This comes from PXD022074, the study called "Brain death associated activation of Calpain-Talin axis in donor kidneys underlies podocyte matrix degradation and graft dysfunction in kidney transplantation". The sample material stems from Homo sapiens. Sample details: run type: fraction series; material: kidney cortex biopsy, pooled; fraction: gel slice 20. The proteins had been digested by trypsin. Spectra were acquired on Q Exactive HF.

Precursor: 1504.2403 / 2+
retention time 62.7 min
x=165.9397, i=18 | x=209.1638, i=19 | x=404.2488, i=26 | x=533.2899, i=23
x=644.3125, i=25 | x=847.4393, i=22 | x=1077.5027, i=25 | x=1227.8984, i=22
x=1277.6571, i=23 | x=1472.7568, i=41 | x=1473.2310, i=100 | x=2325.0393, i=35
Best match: M[Oxidation]LLADQGQSWKEEVVTVETWQEGSLK (confidence 0.60)
Labelled peaks: y4 404.2488; y5 533.2899; y6-NH3 644.3125; y7 847.4393; y9 1077.5027; y11 1277.6571